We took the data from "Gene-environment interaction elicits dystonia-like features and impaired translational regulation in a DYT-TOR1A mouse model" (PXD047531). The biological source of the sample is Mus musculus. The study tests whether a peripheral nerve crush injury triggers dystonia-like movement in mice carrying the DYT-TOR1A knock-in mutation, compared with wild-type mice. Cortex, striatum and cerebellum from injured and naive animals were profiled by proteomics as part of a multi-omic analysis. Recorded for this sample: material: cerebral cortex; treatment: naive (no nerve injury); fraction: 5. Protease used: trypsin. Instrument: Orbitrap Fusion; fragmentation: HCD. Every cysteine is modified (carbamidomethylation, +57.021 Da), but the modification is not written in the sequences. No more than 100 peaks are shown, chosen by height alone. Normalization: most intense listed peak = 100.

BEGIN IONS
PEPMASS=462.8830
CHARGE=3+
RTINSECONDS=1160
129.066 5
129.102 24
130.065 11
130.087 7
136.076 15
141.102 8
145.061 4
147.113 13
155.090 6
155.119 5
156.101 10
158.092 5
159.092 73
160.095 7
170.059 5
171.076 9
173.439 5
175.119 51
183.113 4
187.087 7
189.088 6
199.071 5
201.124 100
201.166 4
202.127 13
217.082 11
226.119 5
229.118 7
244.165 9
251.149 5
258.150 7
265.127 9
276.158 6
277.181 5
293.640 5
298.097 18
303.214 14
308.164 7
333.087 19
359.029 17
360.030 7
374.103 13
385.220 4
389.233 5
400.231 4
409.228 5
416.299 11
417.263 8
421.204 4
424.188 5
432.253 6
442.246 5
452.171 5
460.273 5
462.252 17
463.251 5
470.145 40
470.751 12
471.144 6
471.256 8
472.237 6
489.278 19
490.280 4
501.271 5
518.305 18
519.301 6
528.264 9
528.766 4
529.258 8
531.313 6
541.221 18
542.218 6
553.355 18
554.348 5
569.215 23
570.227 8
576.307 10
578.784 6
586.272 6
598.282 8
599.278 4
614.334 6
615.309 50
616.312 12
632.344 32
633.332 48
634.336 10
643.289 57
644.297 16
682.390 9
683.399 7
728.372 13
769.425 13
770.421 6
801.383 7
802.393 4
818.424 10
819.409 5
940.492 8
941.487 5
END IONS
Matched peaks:
175.119: y1 +R
303.214: y2 +K
417.263: y3 +N
518.305: y4 +T
632.344: y5 +N
818.424: y6 +W
298.097: b2 +HC
470.145: b4 +GD
569.215: b5 +V
158.092: y1-NH3
400.231: y3-NH3
501.271: y4-NH3
614.334: y5-H2O
308.164: y5-NH3²⁺
541.221: a5
333.087: CGD internal
159.092: imm. W
160.095: imm. W M+1
471.144: b4 M+1
Possible peptides:
#1 HCGDVWNTNKR (99%)
Calculated monoisotopic mass: 1385.6259 Da; Bonds covered: 8 of 10; Protein: Coiled-coil domain-containing protein 127 (Ccdc127, Q3TC33); Organism: Mus musculus; Residues the ladder does not order: H1-C2, G3-D4